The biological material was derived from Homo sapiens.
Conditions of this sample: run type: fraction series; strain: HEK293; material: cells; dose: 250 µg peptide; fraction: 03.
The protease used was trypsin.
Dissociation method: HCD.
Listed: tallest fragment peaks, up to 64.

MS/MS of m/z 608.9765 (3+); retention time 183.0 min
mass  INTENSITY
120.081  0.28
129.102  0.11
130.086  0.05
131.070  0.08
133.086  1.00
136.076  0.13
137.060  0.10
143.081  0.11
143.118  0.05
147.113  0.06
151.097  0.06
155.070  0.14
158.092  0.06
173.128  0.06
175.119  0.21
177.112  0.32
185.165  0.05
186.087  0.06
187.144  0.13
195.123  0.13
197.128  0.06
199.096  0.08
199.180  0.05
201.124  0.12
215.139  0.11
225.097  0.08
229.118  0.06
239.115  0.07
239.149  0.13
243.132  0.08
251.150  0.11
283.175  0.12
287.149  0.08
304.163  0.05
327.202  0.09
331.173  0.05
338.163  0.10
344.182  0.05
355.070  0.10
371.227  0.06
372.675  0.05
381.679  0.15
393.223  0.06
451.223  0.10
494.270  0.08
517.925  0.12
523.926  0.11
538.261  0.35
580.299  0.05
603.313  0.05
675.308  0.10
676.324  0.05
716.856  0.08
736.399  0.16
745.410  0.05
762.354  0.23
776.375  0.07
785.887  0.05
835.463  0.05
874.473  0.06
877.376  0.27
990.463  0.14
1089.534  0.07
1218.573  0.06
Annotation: y1 +R 175.119, y2 +E 304.163, y3 +F 451.223, y4 +S 538.261, y5(2+) +H 338.163, y6 +S 762.354, y6(2+) 381.679, y7 +D 877.376, y8 +L 990.463, y9 +V 1089.534, y10 +E 1218.573, y12(2+) +TL 716.856, y13(3+) +H 523.926, b1 +[Carbamyl]-V 143.081, b3 +LH 393.223, b4 +T 494.270, b6 +LE 736.399, b7 +V 835.463, y1-17 158.092, y6-18(2+) 372.675, y13-18(2+) 776.375, internal-TLE 344.182, imm F 120.081
Peptide: [Carbamyl]-VLHTLEVLDSHSFER 99%
Modified residues: carbamylation on the N-terminus
Molecular formula: C80H125N23O26
Monoisotopic mass: 1823.9166 Da
Precursor error: -4.9 ppm
Matched intensity: 39%
Backbone bonds with an ion: 14 of 14
Organism: Homo sapiens